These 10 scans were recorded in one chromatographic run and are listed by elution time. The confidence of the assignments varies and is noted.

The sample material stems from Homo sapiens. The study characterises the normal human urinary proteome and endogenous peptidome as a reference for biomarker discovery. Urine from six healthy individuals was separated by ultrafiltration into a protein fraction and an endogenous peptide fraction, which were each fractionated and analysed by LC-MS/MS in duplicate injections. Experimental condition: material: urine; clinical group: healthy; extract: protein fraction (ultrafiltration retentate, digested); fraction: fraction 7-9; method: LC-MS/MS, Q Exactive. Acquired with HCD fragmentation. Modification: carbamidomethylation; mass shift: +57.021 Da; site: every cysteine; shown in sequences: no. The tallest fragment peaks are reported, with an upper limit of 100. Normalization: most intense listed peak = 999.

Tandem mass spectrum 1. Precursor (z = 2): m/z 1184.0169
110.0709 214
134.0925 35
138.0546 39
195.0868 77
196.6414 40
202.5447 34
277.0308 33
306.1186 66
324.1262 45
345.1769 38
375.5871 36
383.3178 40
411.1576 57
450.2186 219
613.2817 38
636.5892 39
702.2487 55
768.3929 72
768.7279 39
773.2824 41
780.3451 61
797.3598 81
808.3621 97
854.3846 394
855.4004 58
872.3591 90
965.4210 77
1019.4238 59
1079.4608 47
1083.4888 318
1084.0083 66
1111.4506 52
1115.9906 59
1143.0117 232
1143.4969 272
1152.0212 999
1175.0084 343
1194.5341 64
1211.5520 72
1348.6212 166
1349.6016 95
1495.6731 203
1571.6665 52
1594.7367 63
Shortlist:
1) HGESGSM[Oxidation]AVFHQTQGPSYSESK, probability 0.99
Order not shown by the fragments: H1-G2, G5-M7, T13-Q14, P16-S17, S19-K22
Peak labels:
450.2186	y4+
613.2817	y5+
797.3598	y7+
854.3846	y8+
1083.4888	y10+
1211.5520	y11+
1348.6212	y12+
1495.6731	y13+
1594.7367	y14+
195.0868	b2+
324.1262	b3+
411.1576	b4+
702.2487	b7+
773.2824	b8+
872.3591	b9+
1019.4238	b10+
345.1769	y3-H2O+
780.3451	y7-NH3+
965.4210	y9-NH3+
1194.5341	y11-NH3+
306.1186	b3-H2O+
1152.0212	p-CH4SO++
1175.0084	p-H2O++
110.0709	H immonium

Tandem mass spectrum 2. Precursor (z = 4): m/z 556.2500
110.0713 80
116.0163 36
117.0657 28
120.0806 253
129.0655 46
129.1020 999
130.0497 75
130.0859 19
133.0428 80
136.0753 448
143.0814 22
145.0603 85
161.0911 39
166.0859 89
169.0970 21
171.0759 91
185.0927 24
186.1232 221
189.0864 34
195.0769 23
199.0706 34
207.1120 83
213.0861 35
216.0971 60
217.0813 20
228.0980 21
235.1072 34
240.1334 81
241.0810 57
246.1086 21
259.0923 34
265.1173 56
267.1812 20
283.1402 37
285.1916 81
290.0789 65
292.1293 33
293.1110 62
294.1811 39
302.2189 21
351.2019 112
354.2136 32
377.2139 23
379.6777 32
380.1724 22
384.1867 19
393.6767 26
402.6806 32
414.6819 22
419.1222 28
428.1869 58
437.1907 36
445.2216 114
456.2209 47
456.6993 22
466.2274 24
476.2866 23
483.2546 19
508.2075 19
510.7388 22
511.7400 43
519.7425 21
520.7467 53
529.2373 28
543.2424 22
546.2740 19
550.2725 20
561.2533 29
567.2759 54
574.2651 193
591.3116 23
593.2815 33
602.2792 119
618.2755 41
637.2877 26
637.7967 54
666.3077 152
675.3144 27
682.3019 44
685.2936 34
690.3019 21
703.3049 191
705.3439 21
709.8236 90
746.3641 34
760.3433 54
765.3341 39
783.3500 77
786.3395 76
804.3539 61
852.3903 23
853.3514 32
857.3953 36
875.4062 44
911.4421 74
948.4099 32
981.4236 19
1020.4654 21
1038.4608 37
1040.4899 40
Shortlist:
1) KGVCEETSGAYEKTDTDGKF, probability 0.90
Order not shown by the fragments: K1-G2
Peak labels:
166.0859	y1+
294.1811	y2+
351.2019	y3+
466.2274	y4+
567.2759	y5+
682.3019	y6+
783.3500	y7+
911.4421	y8+
456.2209	y8++
1040.4899	y9+
520.7467	y9++
602.2792	y10++
637.7967	y11++
666.3077	y12++
709.8236	y13++
760.3433	y14++
186.1232	b2+
285.1916	b3+
445.2216	b4+
574.2651	b5+
703.3049	b6+
804.3539	b7+
402.6806	b7++
948.4099	b9+
765.3341	y7-H2O+
511.7400	y9-H2O++
169.0970	b2-NH3+
267.1812	b3-H2O+
685.2936	b6-H2O+
786.3395	b7-H2O+
393.6767	b7-H2O++
437.1907	b8-H2O++
675.3144	a6+
117.0657	internal SG-CO
129.0655	internal GA
145.0603	internal SG
161.0911	internal TS-CO
171.0759	internal TS-H2O
189.0864	internal TS
199.0706	internal TD-H2O
207.1120	internal AY-CO
216.0971	internal SGA
217.0813	internal TD
228.0980	internal TSG-H2O
235.1072	internal AY
241.0810	internal EE-H2O
246.1086	internal TSG
259.0923	internal EE
265.1173	internal YE-CO
290.0789	internal CE
292.1293	internal GAY
293.1110	internal YE
419.1222	internal CEE
120.0806	F immonium
133.0428	C(cam) immonium
136.0753	Y immonium

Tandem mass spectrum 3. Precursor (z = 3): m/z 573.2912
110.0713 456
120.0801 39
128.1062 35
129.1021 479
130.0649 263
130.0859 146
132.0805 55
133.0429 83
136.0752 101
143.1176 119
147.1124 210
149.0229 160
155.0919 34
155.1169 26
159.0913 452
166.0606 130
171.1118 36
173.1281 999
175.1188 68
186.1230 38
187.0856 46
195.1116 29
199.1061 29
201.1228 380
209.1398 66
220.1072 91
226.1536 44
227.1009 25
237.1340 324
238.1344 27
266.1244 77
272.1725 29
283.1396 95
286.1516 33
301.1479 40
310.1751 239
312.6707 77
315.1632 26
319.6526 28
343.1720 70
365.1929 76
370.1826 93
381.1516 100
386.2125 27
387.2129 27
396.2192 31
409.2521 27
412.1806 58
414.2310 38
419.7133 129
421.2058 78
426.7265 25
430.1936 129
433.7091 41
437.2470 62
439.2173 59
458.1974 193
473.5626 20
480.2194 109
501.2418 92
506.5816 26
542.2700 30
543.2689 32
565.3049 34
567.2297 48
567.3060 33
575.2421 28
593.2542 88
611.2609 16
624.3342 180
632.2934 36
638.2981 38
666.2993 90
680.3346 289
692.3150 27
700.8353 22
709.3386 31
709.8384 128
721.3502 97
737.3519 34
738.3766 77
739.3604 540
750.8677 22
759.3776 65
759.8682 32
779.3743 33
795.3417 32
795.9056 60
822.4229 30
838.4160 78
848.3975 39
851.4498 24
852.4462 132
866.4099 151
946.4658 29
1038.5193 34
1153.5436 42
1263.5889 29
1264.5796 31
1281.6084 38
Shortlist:
1) TVVHQDWLN[Deamidated]GKEYK, probability 0.99
Order not shown by the fragments: T1-V2
Peak labels:
147.1124	y1+
310.1751	y2+
439.2173	y3+
567.3060	y4+
624.3342	y5+
312.6707	y5++
739.3604	y6+
370.1826	y6++
852.4462	y7+
426.7265	y7++
1038.5193	y8+
1153.5436	y9+
1281.6084	y10+
709.8384	y11++
473.5626	y11+++
759.3776	y12++
506.5816	y12+++
201.1228	b2+
437.2470	b4+
565.3049	b5+
680.3346	b6+
866.4099	b7+
433.7091	b7++
129.1021	y1-H2O+
130.0859	y1-NH3+
421.2058	y3-H2O+
721.3502	y6-H2O+
1263.5889	y10-H2O+
1264.5796	y10-NH3+
632.2934	y10-H2O++
700.8353	y11-H2O++
750.8677	y12-NH3++
848.3975	b7-H2O+
173.1281	a2+
409.2521	a4+
838.4160	a7+
186.1230	internal GK
209.1398	internal VH-CO
237.1340	internal VH
266.1244	internal HQ
301.1479	internal N[Deamidated]GK
315.1632	internal GKE
365.1929	internal VHQ
381.1516	internal HQD
414.2310	internal LN[Deamidated]GK
430.1936	internal N[Deamidated]GKE
480.2194	internal VHQD
567.2297	internal HQDW
110.0713	H immonium
136.0752	Y immonium
159.0913	W immonium
238.1344	internal VH M+1

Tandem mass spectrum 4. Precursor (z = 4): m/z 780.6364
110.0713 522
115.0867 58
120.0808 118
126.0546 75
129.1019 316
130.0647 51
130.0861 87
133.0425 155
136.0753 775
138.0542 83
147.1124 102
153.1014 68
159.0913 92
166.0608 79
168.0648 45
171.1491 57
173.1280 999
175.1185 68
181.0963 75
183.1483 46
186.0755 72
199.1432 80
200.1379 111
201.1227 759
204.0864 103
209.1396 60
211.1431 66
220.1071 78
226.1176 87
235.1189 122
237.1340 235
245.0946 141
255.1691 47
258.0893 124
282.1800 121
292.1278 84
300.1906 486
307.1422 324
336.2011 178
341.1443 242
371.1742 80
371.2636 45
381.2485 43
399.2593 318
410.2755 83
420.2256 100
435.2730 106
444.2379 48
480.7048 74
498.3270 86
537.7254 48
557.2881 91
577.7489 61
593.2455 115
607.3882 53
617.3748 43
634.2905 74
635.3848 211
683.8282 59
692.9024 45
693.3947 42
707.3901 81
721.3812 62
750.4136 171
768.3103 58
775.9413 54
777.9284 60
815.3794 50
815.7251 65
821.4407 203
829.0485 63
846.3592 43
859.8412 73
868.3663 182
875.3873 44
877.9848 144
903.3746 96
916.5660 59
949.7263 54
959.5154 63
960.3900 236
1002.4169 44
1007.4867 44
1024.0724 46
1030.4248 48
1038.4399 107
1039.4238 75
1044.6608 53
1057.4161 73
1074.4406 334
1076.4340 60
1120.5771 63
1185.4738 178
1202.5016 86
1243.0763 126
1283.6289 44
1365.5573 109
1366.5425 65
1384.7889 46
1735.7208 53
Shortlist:
1) SLVVVHPLAKPGADPCLYQNGGCEHICK, probability 0.99
Order not shown by the fragments: S1-L2, P7-A9, P11-D14, P15-C16, C23-E24
Peak labels:
147.1124	y1+
307.1422	y2+
420.2256	y3+
557.2881	y4+
846.3592	y6+
903.3746	y7+
960.3900	y8+
480.7048	y8++
1074.4406	y9+
537.7254	y9++
1202.5016	y10+
1365.5573	y11+
1735.7208	y14+
868.3663	y14++
1038.4399	y18++
1243.0763	y22++
829.0485	y22+++
201.1227	b2+
300.1906	b3+
399.2593	b4+
498.3270	b5+
635.3848	b6+
916.5660	b9+
1044.6608	b10+
1384.7889	b14+
692.9024	b14++
821.4407	b16++
877.9848	b17++
959.5154	b18++
129.1019	y1-H2O+
130.0861	y1-NH3+
1057.4161	y9-NH3+
1185.4738	y10-NH3+
593.2455	y10-NH3++
282.1800	b3-H2O+
617.3748	b6-H2O+
173.1280	a2+
371.2636	a4+
607.3882	a6+
171.1491	internal VV-CO
183.1483	internal PL-CO
199.1432	internal VV
200.1379	internal AK
209.1396	internal VH-CO
211.1431	internal PL
226.1176	internal PGA
235.1189	internal HP
237.1340	internal VH
258.0893	internal PC
292.1278	internal YQ
336.2011	internal VVH
341.1443	internal PGAD
371.1742	internal PCL
410.2755	internal PLAK
435.2730	internal VVVH
110.0713	H immonium
133.0425	C(cam) immonium
136.0753	Y immonium

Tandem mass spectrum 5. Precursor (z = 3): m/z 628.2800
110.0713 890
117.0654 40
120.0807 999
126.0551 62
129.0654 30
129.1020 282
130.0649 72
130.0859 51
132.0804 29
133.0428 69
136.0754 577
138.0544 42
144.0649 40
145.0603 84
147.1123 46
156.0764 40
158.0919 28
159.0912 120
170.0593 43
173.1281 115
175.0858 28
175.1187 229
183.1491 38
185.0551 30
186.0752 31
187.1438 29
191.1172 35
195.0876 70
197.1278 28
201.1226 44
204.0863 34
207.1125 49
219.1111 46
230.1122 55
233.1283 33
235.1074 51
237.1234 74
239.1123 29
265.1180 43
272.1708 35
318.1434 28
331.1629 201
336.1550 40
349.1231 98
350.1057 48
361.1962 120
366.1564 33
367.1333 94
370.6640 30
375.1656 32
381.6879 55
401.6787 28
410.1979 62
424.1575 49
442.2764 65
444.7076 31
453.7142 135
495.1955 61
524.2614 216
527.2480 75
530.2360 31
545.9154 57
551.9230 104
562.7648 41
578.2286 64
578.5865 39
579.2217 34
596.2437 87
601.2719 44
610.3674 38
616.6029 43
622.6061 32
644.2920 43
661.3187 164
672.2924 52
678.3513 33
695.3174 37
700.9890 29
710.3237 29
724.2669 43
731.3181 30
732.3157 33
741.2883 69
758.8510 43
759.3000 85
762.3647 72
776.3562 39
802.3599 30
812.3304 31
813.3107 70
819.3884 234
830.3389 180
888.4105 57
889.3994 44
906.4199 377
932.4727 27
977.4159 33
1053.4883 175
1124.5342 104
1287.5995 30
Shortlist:
1) DNHGATYAFSGTHYWR, probability 0.99
Order not shown by the fragments: D1-N2
Peak labels:
175.1187	y1+
361.1962	y2+
524.2614	y3+
661.3187	y4+
331.1629	y4++
762.3647	y5+
381.6879	y5++
819.3884	y6+
410.1979	y6++
906.4199	y7+
453.7142	y7++
1053.4883	y8+
527.2480	y8++
1124.5342	y9+
562.7648	y9++
1287.5995	y10+
644.2920	y10++
758.8510	y13++
551.9230	y14+++
367.1333	b3+
424.1575	b4+
495.1955	b5+
596.2437	b6+
759.3000	b7+
830.3389	b8+
977.4159	b9+
158.0919	y1-NH3+
802.3599	y6-NH3+
401.6787	y6-NH3++
888.4105	y7-H2O+
889.3994	y7-NH3+
444.7076	y7-H2O++
349.1231	b3-H2O+
350.1057	b3-NH3+
578.2286	b6-H2O+
579.2217	b6-NH3+
741.2883	b7-H2O+
812.3304	b8-H2O+
813.3107	b8-NH3+
622.6061	p-NH3+++
117.0654	internal SG-CO
129.0654	internal GA
145.0603	internal SG
191.1172	internal AF-CO
195.0876	internal HG
207.1125	internal YA-CO
219.1111	internal AF
230.1122	internal GAT
235.1074	internal YA
237.1234	internal TY-CO
239.1123	internal TH
265.1180	internal TY
318.1434	internal ATY-H2O
336.1550	internal ATY
110.0713	H immonium
120.0807	F immonium
136.0754	Y immonium
159.0912	W immonium

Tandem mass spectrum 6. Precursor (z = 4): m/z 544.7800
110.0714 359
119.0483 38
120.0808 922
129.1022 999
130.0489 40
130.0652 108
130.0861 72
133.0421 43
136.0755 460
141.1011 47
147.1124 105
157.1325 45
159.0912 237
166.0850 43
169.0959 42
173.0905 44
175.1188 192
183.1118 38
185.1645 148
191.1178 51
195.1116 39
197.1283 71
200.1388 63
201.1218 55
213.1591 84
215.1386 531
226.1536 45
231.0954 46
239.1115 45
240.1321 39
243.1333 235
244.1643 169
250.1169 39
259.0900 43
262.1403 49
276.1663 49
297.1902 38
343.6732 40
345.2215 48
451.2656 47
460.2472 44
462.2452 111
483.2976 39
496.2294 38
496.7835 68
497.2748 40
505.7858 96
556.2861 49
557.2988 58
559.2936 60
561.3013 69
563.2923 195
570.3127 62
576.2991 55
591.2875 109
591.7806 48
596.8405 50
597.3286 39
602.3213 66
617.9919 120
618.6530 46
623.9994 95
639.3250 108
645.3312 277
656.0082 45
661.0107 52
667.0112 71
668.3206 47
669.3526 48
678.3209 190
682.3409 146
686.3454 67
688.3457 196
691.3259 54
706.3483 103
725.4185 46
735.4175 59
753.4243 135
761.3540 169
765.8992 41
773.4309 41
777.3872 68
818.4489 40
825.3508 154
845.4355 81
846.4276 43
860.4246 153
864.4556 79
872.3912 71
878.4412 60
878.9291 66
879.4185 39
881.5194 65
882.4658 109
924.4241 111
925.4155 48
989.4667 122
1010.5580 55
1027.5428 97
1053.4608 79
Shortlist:
1) LEEASRLPVKEVM[Oxidation]DTWTR, probability 0.99
Order not shown by the fragments: A4-R6, L7-V9
Peak labels:
175.1188	y1+
276.1663	y2+
462.2452	y3+
563.2923	y4+
678.3209	y5+
825.3508	y6+
924.4241	y7+
1053.4608	y8+
591.2875	y9++
602.3213	y15+++
645.3312	y16+++
688.3457	y17+++
243.1333	b2+
686.3454	b6+
343.6732	b6++
761.3540	y6-CH4SO+
860.4246	y7-CH4SO+
989.4667	y8-CH4SO+
215.1386	a2+
159.0912	W immonium

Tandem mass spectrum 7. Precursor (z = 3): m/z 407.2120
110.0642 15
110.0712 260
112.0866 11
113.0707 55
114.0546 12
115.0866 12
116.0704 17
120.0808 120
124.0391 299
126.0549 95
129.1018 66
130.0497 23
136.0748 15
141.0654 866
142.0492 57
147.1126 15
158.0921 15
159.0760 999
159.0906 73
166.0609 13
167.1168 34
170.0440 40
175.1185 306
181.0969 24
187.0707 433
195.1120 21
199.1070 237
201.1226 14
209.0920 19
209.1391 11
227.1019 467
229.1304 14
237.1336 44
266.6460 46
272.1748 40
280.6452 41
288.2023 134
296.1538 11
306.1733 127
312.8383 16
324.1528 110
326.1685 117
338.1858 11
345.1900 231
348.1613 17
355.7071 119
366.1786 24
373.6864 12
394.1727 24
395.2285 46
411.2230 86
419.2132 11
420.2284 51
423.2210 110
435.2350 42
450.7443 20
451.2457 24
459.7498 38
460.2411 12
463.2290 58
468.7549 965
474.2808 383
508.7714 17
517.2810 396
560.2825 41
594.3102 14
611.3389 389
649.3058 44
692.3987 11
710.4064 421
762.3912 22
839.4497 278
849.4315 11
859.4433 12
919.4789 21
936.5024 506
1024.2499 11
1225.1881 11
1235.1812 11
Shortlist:
1) GEPPEVHWLR, probability 0.99
Order not shown by the fragments: G1-E2
Peak labels:
175.1185	y1+
288.2023	y2+
474.2808	y3+
611.3389	y4+
306.1733	y4++
710.4064	y5+
355.7071	y5++
839.4497	y6+
420.2284	y6++
936.5024	y7+
468.7549	y7++
312.8383	y7+++
517.2810	y8++
345.1900	y8+++
187.0707	b2+
158.0921	y1-NH3+
229.1304	y3-NH3++
594.3102	y4-NH3+
411.2230	y6-H2O++
919.4789	y7-NH3+
459.7498	y7-H2O++
460.2411	y7-NH3++
508.7714	y8-NH3++
159.0760	a2+
167.1168	internal PP-CO
195.1120	internal PP
199.1070	internal EP-CO
209.0920	internal EP-H2O
209.1391	internal VH-CO
227.1019	internal EP
237.1336	internal VH
324.1528	internal EPP
326.1685	internal PEV
366.1786	internal EVH
423.2210	internal PPEV
463.2290	internal PEVH
560.2825	internal PPEVH
649.3058	internal PEVHW
762.3912	internal PEVHWL
110.0712	H immonium
112.0866	R-NH3 immonium
159.0906	W immonium

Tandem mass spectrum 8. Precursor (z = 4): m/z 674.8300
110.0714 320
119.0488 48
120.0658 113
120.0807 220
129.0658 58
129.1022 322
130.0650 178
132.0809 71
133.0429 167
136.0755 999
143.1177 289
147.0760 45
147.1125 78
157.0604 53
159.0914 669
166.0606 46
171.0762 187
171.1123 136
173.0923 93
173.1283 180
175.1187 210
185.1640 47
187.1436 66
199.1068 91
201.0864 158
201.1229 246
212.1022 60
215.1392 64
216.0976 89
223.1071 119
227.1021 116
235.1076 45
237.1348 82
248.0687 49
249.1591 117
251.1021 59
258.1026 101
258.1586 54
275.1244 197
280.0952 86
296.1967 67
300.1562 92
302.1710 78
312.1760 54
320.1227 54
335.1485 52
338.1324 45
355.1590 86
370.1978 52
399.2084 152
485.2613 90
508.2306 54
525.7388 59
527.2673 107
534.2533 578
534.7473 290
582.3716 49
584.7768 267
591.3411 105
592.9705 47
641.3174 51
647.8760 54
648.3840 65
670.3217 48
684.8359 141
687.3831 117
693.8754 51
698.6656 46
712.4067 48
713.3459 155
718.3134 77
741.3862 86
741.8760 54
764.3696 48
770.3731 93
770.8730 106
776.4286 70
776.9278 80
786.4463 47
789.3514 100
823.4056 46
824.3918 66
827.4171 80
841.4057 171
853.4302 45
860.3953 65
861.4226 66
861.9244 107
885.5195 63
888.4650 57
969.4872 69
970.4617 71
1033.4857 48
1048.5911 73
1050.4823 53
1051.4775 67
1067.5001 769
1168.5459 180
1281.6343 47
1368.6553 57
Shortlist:
1) QSNNKYAASSYLSLTPEQ[Deamidated]WKSHR, probability 0.70
2) QSNN[Deamidated]KYAASSYLSLTPEQWKSHR, probability 0.10
3) QSN[Deamidated]NKYAASSYLSLTPEQWKSHR, probability 0.05
The doubt is over which residue is modified.
Peak labels under the best match:
175.1187	y1+
312.1760	y2+
399.2084	y3+
741.8760	y12++
823.4056	y13++
216.0976	b2+
1051.4775	b10+
764.3696	b14++
841.4057	b22+++
718.3134	b6-NH3+
789.3514	b7-NH3+
860.3953	b8-NH3+
670.3217	p-H2O++++
302.1710	internal SLT
320.1227	internal SSY-H2O
338.1324	internal SSY
110.0714	H immonium
136.0755	Y immonium
159.0914	W immonium

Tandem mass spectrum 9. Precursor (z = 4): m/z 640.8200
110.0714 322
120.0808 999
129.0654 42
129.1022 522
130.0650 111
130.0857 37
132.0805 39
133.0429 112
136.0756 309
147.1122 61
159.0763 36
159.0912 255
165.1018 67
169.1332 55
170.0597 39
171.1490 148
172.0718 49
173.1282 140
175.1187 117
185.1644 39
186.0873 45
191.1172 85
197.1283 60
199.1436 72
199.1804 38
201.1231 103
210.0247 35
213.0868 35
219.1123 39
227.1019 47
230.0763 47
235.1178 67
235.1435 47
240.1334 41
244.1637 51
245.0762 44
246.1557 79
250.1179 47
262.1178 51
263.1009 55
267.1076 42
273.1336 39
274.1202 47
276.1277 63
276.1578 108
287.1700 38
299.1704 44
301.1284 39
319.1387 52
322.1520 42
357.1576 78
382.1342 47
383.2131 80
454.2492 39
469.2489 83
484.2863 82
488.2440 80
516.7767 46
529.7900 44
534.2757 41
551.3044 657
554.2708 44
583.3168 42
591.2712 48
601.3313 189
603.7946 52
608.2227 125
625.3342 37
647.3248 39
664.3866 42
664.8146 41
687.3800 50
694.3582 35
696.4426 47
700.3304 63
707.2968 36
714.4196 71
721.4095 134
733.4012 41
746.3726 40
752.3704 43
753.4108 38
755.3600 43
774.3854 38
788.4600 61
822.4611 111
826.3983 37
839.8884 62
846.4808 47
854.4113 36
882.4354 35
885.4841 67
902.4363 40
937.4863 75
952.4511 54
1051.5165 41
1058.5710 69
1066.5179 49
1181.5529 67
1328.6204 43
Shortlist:
1) SSKGQIIGNFQAFDEDTGLPAHAR selected as M+1, probability 0.90
Order not shown by the fragments: S1-Q5, G8-N9
Peak labels:
175.1187	y1+
246.1557	y2+
383.2131	y3+
454.2492	y4+
551.3044	y5+
276.1578	y5++
664.3866	y6+
721.4095	y7+
822.4611	y8+
937.4863	y9+
469.2489	y9++
1066.5179	y10+
1181.5529	y11+
591.2712	y11++
1328.6204	y12+
664.8146	y12++
700.3304	y13++
488.2440	b5+
601.3313	b6+
714.4196	b7+
885.4841	b9+
516.7767	b10++
219.1123	y4-NH3++
534.2757	y5-NH3+
755.3600	y14-H2O++
583.3168	b6-H2O+
753.4108	b8-H2O+
159.0763	internal TG
172.0718	internal GN
186.0873	internal GQ
245.0762	internal DE
262.1178	internal NF
263.1009	internal FD
299.1704	internal GQI
319.1387	internal GNF
110.0714	H immonium
120.0808	F immonium

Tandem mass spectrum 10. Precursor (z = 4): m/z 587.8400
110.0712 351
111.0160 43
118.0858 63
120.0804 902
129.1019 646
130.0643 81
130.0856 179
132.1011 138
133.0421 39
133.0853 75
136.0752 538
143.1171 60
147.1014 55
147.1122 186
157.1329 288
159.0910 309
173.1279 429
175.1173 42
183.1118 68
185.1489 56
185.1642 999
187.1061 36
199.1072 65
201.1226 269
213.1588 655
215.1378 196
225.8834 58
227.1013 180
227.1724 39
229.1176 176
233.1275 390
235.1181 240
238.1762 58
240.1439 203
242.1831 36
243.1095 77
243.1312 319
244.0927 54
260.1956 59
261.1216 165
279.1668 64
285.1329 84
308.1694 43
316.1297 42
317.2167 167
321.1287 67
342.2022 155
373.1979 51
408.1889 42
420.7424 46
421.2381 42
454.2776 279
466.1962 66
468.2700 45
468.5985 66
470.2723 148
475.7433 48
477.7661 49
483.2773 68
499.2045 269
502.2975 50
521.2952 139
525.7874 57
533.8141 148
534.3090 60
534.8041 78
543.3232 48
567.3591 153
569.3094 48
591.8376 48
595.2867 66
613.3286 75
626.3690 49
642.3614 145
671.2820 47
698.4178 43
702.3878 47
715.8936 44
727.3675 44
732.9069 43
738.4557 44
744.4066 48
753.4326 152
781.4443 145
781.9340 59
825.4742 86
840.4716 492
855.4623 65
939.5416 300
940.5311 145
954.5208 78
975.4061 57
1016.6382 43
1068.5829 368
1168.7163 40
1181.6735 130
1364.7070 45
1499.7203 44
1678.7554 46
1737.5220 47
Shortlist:
1) LVLKENQLEVLEVSWLHGLK selected as M+1, probability 0.90
Order not shown by the fragments: L1-V2, L3-Q7, L8-E9
Peak labels:
147.1122	y1+
260.1956	y2+
317.2167	y3+
454.2776	y4+
567.3591	y5+
753.4326	y6+
840.4716	y7+
420.7424	y7++
939.5416	y8+
470.2723	y8++
1068.5829	y9+
534.8041	y9++
1181.6735	y10+
213.1588	b2+
825.4742	b7+
534.3090	b9++
129.1019	y1-H2O+
130.0856	y1-NH3+
525.7874	b9-NH3++
185.1642	a2+
308.1694	internal LHG
342.2022	internal LEV
110.0712	H immonium
159.0910	W immonium